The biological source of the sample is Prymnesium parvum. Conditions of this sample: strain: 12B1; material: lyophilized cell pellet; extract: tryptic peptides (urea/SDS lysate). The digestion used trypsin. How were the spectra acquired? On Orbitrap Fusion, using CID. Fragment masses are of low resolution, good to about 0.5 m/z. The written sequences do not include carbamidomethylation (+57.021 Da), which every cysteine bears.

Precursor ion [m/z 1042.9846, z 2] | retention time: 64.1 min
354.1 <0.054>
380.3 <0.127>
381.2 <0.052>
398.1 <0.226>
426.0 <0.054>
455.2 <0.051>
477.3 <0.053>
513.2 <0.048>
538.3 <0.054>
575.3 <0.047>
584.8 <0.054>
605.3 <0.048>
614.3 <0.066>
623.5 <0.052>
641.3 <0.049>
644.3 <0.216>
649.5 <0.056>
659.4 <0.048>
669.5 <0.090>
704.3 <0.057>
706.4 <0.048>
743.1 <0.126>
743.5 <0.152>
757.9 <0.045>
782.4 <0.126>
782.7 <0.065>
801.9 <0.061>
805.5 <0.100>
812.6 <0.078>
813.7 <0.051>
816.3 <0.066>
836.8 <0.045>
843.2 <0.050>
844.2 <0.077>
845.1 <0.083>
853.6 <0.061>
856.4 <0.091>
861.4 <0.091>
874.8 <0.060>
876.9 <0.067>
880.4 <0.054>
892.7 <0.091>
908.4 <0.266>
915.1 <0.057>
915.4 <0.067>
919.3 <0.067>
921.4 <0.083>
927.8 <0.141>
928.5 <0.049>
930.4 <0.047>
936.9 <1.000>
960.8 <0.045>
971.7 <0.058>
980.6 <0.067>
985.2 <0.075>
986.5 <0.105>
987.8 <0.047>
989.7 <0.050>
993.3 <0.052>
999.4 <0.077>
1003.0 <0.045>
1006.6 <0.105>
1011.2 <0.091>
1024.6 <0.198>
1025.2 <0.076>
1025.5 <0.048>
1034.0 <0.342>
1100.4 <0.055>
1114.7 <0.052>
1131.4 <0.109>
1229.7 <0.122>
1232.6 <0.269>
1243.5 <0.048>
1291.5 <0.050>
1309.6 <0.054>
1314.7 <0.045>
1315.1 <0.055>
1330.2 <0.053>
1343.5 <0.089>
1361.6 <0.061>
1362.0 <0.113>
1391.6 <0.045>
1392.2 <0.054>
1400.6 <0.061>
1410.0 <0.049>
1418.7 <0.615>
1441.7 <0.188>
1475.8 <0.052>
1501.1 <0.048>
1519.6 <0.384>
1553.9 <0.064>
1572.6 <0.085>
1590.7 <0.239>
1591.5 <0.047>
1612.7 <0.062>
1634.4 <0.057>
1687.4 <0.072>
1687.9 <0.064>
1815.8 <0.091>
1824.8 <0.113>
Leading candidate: IVGPQATGETCDIVMDHGGK
Certainty: 99%
Lower-ranked matches: n/a
Molecular formula: C86H141N25O31S2 | Mass error: -5.8 ppm | Cleavages seen: 15 of 19 | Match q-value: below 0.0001 | From protein: ferredoxin--NADP(+) reductase (AB1Y20_018307, A0AB34JQG2) | Stretches of unproven order: P4-Q5, C11-D12, G18-K20
Fragment matches: 936.9 -> y18^2+, 1418.7 -> y13, 1519.6 -> y14, 1034.0 -> p-H2O^2+, 1232.6 -> y11, 908.4 -> y17^2+, 1590.7 -> y15, 398.1 -> y4, 644.3 -> y6, 1441.7 -> b14, 743.5 -> y7, 380.3 -> y4-H2O, 1229.7 -> b12, 1824.8 -> b17, 1131.4 -> y10, 986.5 -> y19^2+, 856.4 -> y8, 1815.8 -> y17, 1343.5 -> y12-H2O, 1572.6 -> b15 or y15-H2O, 1687.9 -> b16, 1361.6 -> y12, 1400.6 -> y13-H2O, 853.6 -> b9, 649.5 -> b7-H2O, 538.3 -> a6, 477.3 -> b5-H2O, 513.2 -> y5, 706.4 -> b8-H2O, 1591.5 -> y15 M+1, 1314.7 -> a13